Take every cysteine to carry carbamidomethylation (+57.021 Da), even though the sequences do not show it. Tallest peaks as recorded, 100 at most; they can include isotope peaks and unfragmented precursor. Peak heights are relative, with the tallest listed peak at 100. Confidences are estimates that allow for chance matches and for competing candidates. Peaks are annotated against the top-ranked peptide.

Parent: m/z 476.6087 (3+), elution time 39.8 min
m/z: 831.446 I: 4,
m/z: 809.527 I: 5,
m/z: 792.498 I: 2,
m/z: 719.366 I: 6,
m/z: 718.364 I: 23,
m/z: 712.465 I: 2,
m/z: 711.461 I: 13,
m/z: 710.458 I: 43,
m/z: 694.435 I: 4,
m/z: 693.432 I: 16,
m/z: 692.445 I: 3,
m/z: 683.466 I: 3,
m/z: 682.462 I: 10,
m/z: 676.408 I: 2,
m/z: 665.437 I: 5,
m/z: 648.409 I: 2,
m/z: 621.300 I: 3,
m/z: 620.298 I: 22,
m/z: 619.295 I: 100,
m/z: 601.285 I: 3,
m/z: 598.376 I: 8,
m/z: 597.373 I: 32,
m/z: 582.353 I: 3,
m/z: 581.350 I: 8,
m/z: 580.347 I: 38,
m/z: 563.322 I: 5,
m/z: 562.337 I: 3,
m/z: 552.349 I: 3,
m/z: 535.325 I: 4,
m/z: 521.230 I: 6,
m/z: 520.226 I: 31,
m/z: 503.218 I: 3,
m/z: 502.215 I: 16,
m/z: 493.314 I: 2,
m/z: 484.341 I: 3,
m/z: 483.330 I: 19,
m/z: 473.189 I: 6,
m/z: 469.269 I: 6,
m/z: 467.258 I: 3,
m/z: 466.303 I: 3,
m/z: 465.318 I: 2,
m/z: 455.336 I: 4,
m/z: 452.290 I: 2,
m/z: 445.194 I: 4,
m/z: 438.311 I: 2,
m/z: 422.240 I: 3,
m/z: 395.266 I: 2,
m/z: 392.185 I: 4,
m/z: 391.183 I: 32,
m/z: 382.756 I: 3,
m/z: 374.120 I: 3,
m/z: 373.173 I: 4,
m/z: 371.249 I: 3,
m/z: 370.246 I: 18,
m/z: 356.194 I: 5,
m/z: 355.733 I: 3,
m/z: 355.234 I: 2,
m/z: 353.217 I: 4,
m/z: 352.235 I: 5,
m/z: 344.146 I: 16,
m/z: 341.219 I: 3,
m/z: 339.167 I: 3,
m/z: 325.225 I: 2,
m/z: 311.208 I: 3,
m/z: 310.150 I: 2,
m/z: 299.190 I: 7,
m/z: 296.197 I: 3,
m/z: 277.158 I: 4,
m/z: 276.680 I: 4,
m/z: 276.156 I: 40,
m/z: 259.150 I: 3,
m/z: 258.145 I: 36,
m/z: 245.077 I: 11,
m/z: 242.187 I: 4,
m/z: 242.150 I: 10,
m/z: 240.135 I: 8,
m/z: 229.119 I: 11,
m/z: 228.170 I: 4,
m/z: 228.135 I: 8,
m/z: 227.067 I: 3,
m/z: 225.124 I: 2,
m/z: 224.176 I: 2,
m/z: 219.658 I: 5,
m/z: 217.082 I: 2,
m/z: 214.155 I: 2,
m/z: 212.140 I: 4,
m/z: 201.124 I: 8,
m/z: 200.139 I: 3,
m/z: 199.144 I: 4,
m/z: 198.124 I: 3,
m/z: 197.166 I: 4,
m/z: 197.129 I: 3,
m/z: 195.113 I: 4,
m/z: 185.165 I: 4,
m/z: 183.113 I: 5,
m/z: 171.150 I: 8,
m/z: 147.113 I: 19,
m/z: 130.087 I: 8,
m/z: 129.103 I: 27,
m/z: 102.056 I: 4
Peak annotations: 102.06 imm. E | 129.10 y1-H2O | 130.09 y1-NH3 | 147.11 y1 | 171.15 internal VV-CO | 199.14 internal VV | 200.14 internal IN-CO | 201.12 internal VE-CO | 214.16 internal LQ-CO | 217.08 internal ED-CO | 224.18 b2-H2O | 227.07 internal ED-H2O | 228.14 internal IN | 229.12 internal VE | 242.15 internal LQ | 242.19 b2 | 245.08 internal ED | 258.15 y2-H2O | 259.15 y2-H2O+i | 276.16 y2 | 277.16 y2+i | 299.19 b5^2 | 310.15 y5^2 | 341.22 internal INL | 344.15 internal VED | 352.24 b3-H2O | 353.22 b3-NH3 | 355.23 internal LQI | 355.73 b6^2 | 356.19 internal QIN | 370.25 b3 | 371.25 b3+i | 373.17 y3-H2O | 374.12 internal EDE | 391.18 y3 | 392.19 y3+i | 455.34 a4 | 465.32 b4-H2O | 466.30 b4-NH3 | 473.19 internal VEDE | 483.33 b4 | 502.22 y4-H2O | 503.22 y4-H2O+i | 520.23 y4 | 521.23 y4+i | 580.35 b5-NH3 | 581.35 b5-NH3+i | 582.35 b5-NH3+2i | 597.37 b5 | 598.38 b5+i | 601.29 y5-H2O | 619.30 y5 | 620.30 y5+i | 621.30 y5+2i | 682.46 a6 | 683.47 a6+i | 692.45 b6-H2O | 693.43 b6-NH3 | 694.44 b6-NH3+i | 710.46 b6 | 711.46 b6+i | 712.47 b6+2i | 718.36 y6 | 719.37 y6+i | 792.50 b7-NH3 | 809.53 b7 | 831.45 y7
Candidate: KLQINLVVEDEK
Match confidence: 0.99
Other contenders: n/a
Chemical formula: C63H110N16O21
Calculated monoisotopic mass: 1426.8031 Da
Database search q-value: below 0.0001
Protein match: Elongation factor 1-beta (FUG_LOCUS257877, A0A2H3FTD3)
Species: Gibberella zeae
Neutral mass: 1426.804 Da

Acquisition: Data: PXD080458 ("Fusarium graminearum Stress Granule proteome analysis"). Origin (species): Fusarium graminearum. Sample conditions: extract: stress granule-enriched fraction. Protease for the digest: trypsin. Acquisition instrument: Q Exactive.